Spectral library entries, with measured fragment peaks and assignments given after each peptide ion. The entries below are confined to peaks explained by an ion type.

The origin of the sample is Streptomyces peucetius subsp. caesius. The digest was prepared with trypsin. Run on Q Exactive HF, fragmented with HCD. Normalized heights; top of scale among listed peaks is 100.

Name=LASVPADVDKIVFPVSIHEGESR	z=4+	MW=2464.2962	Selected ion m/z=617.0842
m/z | norm. int. [%] | ion
:--- | :--- | :---
175.119 | 23 | y1+
185.128 | 78 | b2+
187.108 | 74 | int. SV
197.129 | 23 | int. VP
213.160 | 18 | int. IV
254.151 | 75 | b3-H2O+
262.151 | 65 | y2+
272.161 | 38 | b3+
284.124 | 65 | int. PAD
355.198 | 34 | int. ASVP
357.663 | 38 | y6++
383.193 | 32 | int. VPAD
448.216 | 44 | y4+
457.721 | 18 | y8++
498.218 | 43 | int. PADVD
555.781 | 57 | y10++
577.255 | 40 | y5+
626.310 | 28 | int. PADVDK
629.310 | 26 | y11++
699.028 | 47 | y19+++
714.317 | 86 | y6+
827.394 | 33 | y7+
914.433 | 96 | y8+
1013.507 | 35 | y9+
1110.555 | 100 | y10+
1257.609 | 52 | y11+
1356.682 | 46 | y12+
Confidence: 0.99

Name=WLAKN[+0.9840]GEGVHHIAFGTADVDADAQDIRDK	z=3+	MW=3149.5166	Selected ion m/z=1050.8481
m/z | norm. int. [%] | ion
:--- | :--- | :---
272.176 | 96 | a2+
300.171 | 69 | b2+
371.209 | 36 | b3+
531.326 | 100 | y4+
547.272 | 12 | b10++
614.330 | 29 | b5+
615.805 | 28 | b11++
646.347 | 12 | y5+
672.342 | 20 | b12++
707.864 | 14 | b13++
708.364 | 15 | b13++ M+1
845.448 | 65 | y7+
904.412 | 11 | y17++
960.471 | 18 | y8+
1031.513 | 58 | y9+
1093.540 | 32 | b10+
1098.027 | 12 | y20++
1146.535 | 34 | y10+
1230.601 | 11 | b11+
1245.613 | 31 | y11+
1269.113 | 29 | y24++
1326.626 | 22 | y25++
1360.635 | 26 | y12+
1431.661 | 14 | y13+
1532.707 | 11 | y14+
1589.741 | 30 | y15+
1736.816 | 25 | y16+
1807.847 | 57 | y17+
1920.959 | 17 | y18+
Confidence: 0.99

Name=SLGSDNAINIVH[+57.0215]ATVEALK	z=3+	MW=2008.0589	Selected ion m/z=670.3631
m/z | norm. int. [%] | ion
:--- | :--- | :---
147.113 | 16 | y1+
173.129 | 100 | a2+
201.123 | 22 | b2+
228.135 | 4 | int. IN
258.146 | 5 | b3+
260.197 | 7 | y2+
299.171 | 4 | int. NAI
331.234 | 6 | y3+
660.395 | 6 | y6+
682.893 | 7 | y12++
718.426 | 7 | y13++
731.438 | 9 | y7+
904.975 | 5 | y17++
925.506 | 11 | y8+
1024.577 | 14 | y9+
1251.695 | 8 | y11+
Confidence: 0.90